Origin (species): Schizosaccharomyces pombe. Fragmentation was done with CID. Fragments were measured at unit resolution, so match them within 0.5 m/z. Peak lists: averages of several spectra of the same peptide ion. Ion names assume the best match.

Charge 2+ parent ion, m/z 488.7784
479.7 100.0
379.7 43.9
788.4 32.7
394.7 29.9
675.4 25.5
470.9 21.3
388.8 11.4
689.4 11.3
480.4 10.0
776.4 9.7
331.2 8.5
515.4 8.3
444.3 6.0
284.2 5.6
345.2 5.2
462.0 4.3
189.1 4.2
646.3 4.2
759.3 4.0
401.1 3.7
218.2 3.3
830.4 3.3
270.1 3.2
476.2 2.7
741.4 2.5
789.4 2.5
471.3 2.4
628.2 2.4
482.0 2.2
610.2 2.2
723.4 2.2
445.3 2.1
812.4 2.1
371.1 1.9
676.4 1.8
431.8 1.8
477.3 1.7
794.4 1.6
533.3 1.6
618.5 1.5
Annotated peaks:
- 218.2: y2
- 331.2: y3
- 444.3: y4
- 515.4: y5
- 675.4: y6
- 788.4: y7
- 394.7: y7++
- 189.1: b2
- 533.3: b5
- 646.3: b6
- 759.3: b7
- 830.4: b8
- 284.2: b3-H2O
- 628.2: b6-H2O
- 741.4: b7-H2O
- 812.4: b8-H2O
- 479.7: p-H2O++
- 676.4: y6 isotope
- 789.4: y7 isotope
What it could be: {"STLC[Carbamidomethyl]AILAK": "99%"}
PTMs: carbamidomethylation on C4; Elemental formula: C42H77N11O13S; Matched intensity: 63%; Bond coverage: 7 of 8; Protein: Putative uridine kinase C227.14 (SPAC227.14, Q9UTC5); Residues: 43-51